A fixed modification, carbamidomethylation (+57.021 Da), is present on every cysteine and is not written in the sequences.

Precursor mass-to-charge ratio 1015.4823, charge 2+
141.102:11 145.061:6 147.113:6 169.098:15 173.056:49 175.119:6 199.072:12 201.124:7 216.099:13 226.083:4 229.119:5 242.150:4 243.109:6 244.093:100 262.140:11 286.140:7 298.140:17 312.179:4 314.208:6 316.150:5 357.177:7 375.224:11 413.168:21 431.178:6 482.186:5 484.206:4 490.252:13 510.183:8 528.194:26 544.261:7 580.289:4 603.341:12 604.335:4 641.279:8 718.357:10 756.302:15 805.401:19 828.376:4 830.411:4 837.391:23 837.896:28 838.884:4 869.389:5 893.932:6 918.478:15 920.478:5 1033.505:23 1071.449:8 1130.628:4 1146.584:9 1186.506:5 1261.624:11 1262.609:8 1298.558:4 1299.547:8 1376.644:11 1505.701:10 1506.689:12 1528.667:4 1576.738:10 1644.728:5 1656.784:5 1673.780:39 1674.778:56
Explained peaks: {"b3": 244.093, "y15 iso1": 1674.778, "b2": 173.056, "y15": 1673.780, "y15++ iso1": 837.896, "internal PAEDD": 528.194, "y9": 1033.505, "y15++": 837.391, "internal PAED": 413.168, "y7": 805.401, "internal PAE": 298.140, "y8": 918.478, "internal PA": 169.098, "a3": 216.099, "y4": 490.252, "y5": 603.341, "y12": 1376.644, "internal PA-CO": 141.102, "y2": 262.140, "y11": 1261.624, "y3": 375.224, "y13": 1505.701, "y6": 718.357, "y14": 1576.738, "y10": 1146.584, "internal PAEDDI": 641.279, "b4": 357.177, "internal LS": 201.124, "internal DLSD": 431.178, "a2": 145.061, "y1": 147.113, "y16++": 893.932, "internal DI": 229.119, "internal DLS": 316.150, "b3-H2O": 226.083, "internal GAL": 242.150}
Plausible peptides:
  DGALPAEDDIDLSDIDLDK (prob. 99%)
PTMs: none
Theoretical neutral mass: 2028.9375 Da
Backbone bonds with an ion: 17 of 18
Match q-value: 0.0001
Measured neutral mass: 2028.950 Da
Order not fixed by the main ion series: D1-G2

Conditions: The proteins had been digested by trypsin. The method of fragmentation was HCD.